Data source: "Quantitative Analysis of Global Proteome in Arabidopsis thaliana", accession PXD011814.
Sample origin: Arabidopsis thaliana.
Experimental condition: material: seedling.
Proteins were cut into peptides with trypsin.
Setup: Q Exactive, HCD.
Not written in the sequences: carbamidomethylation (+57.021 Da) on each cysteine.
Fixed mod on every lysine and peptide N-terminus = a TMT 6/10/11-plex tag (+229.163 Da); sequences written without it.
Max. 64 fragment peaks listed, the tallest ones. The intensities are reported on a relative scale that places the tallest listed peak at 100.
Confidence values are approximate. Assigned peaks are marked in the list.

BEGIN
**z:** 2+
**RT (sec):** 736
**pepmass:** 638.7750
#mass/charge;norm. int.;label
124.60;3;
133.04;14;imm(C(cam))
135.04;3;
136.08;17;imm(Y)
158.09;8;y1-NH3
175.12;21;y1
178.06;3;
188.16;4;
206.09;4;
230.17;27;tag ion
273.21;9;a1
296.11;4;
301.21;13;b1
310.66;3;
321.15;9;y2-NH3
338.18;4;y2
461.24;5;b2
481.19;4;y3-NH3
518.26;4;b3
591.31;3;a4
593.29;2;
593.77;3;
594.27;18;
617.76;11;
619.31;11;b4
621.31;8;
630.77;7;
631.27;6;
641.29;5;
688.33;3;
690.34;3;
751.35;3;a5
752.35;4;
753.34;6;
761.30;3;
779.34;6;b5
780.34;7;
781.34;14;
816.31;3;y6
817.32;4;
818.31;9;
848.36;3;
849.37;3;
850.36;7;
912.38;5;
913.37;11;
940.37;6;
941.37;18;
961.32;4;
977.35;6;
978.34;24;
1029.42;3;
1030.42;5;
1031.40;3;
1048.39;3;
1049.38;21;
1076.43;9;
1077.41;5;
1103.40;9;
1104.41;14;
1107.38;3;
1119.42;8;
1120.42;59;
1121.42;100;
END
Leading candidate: ACGTCCYR
Confidence: 0.99
PTMs: only the fixed ones | Molecular formula: C47[13C]4H82N15[15N]O16S3 | Theoretical neutral mass: 1275.5361 Da | Precursor mass error: -0.5 ppm | Bonds covered: 7 of 7 | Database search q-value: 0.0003 | Residues whose order the peaks leave open: none